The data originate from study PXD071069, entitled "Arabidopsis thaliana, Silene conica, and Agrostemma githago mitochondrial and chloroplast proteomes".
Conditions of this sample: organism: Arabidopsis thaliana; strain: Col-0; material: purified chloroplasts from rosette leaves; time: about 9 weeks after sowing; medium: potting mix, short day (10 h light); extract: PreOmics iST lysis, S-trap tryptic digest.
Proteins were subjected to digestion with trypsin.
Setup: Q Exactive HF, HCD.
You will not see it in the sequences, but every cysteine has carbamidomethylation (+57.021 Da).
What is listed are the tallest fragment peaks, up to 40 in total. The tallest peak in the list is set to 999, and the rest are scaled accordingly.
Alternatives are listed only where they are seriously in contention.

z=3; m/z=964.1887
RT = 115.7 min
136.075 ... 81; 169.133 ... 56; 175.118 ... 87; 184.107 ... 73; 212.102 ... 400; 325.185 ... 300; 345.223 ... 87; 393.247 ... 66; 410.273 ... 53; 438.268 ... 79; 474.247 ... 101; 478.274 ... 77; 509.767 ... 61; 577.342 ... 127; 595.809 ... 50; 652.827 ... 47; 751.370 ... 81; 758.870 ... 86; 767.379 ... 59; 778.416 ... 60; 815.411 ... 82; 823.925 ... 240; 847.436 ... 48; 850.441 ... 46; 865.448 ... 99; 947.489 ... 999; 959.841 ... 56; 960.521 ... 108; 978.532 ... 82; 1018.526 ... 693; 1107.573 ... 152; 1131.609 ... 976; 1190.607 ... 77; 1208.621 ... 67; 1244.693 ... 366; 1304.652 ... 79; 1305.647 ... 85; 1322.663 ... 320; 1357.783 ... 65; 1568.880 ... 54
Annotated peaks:
175.118	y1
345.223	y3
751.370	y6
850.441	y7
947.489	y8
474.247	y8++
1018.526	y9
509.767	y9++
1131.609	y10
1244.693	y11
1357.783	y12
1568.880	y14
478.274	b4
577.342	b5
778.416	b7
865.448	b8
978.532	b9
1107.573	b10
1208.621	b11
1322.663	b12
767.379	b14++
823.925	b15++
847.436	b8-H2O
960.521	b9-H2O
1190.607	b11-H2O
595.809	b11-H2O++
1304.652	b12-H2O
1305.647	b12-NH3
652.827	b12-H2O++
758.870	b14-NH3++
815.411	b15-NH3++
184.107	NP-CO internal
212.102	NP internal
325.185	PNL internal
438.268	PNLI internal
136.075	Imm-Y
Candidate: VLQHVSNSIETNPNLIIAPVNYEGIR
Certainty: 99%
Elemental formula: C128H208N36O40; Monoisotopic mass: 2889.5349 Da; Precursor mass error: +3.3 ppm; Intensity explained: 97%; Bonds covered: 17 of 25; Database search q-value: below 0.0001; Order not fixed by the main ion series: V1-H4, S6-N7, P13-N14, N21-E23, G24-I25